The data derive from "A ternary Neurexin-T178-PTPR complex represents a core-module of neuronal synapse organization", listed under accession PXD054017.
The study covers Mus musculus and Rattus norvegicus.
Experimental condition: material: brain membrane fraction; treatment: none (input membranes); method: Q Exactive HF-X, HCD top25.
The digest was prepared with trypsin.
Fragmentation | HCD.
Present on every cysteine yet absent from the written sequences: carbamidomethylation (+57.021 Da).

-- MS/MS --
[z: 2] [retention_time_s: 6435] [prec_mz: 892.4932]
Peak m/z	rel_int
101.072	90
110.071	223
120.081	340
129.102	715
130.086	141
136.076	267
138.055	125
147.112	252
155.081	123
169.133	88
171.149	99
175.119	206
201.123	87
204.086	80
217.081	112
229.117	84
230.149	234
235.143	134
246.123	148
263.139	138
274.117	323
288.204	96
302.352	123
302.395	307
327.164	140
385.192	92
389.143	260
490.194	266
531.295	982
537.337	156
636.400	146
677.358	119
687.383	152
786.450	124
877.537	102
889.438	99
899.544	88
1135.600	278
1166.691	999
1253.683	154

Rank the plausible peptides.
SWDTKPGLLVGVPGMVK
Match probability: 0.99
Close rivals: none close

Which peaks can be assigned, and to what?
- 147.112: y1
- 531.295: y5
- 687.383: y7
- 786.450: y8
- 1166.691: y12
- 274.117: b2
- 389.143: b3
- 490.194: b4
- 1253.683: b12
- 129.102: y1-H2O
- 130.086: y1-NH3
- 246.123: a2
- 155.081: internal PG
- 217.081: internal DT
- 230.149: internal TK
- 385.192: internal VPGM
- 537.337: internal PGLLVG

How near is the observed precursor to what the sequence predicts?
Error in ppm: +0.9 (calculated m/z 892.4924).